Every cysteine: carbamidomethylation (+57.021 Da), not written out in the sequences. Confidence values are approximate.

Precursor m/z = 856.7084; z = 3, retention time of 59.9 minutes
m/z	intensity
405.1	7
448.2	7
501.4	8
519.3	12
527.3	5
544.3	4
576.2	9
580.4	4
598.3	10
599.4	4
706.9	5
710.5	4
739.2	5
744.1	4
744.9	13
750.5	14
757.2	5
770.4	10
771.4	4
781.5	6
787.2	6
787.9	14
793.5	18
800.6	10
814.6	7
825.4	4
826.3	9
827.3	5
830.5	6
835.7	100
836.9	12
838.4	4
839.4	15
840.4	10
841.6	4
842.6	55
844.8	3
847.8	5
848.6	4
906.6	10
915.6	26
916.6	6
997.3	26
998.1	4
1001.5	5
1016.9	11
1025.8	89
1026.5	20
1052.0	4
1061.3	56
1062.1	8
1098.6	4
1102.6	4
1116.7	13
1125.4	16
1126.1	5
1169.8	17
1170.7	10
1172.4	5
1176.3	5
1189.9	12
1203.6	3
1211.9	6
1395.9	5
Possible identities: {"[Carbamyl]-FEQAGYETSTHATTCAGDATHAAK": "probable"}
Calculated mass: 2567.0983 Da; Error: +2.0 ppm; Intensity explained: 46%; Protein's organism: Bacillus subtilis
Peak labels:
  448.2 b3+
  501.4 y10++ or b4-H2O+
  519.3 b4+
  527.3 y5+
  576.2 b5+
  580.4 y6-H2O+
  598.3 y6+
  599.4 y6+ isotope
  739.2 b6+
  750.5 y22+++
  770.4 y8+
  771.4 y8+ isotope
  793.5 y23+++
  800.6 y16++
  906.6 y18-H2O++
  915.6 y18++
  997.3 y19++
  1001.5 y10+
  1025.8 y20++
  1061.3 y21++
  1102.6 y11+
  1125.4 y22++
  1189.9 y23++
  1203.6 y12+

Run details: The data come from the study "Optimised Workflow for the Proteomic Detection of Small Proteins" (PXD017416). Sampled organism(s): Bacillus subtilis subsp. subtilis str. 168. Enzymatic digestion was performed using trypsin. Fragmentation type: CID. Expect fragment mass errors of up to 0.5 m/z.